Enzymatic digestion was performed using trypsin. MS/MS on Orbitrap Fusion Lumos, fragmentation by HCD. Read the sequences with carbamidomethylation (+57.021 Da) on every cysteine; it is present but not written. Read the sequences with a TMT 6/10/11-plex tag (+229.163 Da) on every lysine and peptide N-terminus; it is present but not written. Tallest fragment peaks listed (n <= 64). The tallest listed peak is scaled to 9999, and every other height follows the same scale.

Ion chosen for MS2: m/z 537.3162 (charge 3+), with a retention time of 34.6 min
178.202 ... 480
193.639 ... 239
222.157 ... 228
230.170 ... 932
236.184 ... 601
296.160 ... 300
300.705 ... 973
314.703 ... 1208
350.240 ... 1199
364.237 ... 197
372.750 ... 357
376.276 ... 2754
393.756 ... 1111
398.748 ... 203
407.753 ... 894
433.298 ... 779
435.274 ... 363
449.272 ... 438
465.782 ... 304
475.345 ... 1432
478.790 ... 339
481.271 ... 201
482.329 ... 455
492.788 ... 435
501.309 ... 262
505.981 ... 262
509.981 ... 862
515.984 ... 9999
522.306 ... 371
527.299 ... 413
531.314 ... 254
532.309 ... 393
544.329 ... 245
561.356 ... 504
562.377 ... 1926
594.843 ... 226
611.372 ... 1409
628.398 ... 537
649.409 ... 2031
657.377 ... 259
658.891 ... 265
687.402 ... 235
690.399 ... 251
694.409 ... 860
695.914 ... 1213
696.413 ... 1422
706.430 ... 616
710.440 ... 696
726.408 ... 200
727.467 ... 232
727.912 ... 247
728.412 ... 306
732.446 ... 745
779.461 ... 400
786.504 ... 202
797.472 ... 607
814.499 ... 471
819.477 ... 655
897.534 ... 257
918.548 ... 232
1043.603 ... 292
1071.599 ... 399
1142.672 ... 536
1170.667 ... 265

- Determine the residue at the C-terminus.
  K, that is, lysine.

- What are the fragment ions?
  y1 (376.276), y2 (475.345), y3 (562.377), y4 (649.409), b1²⁺ (193.639), b3 (628.398), b3²⁺ (314.703), b4 (727.467), b4²⁺ (364.237), b5 (814.499), b5²⁺ (407.753), b6²⁺ (481.271), y5-CH4SO (732.446), y6-CH4SO (819.477), y7-CH4SO (918.548), b2-NH3 (482.329), b3-NH3 (611.372), b4-NH3 (710.440), b5-NH3 (797.472), b5-H2O²⁺ (398.748), b6-CH4SO (897.534), b8-CH4SO (1071.599), b9-CH4SO (1170.667), a5 (786.504), prec-CH4SO³⁺ (515.984), prec-H2O³⁺ (531.314), intact tag (230.170)

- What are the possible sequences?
  RIEVSM[+15.9949]SSVK (0.99)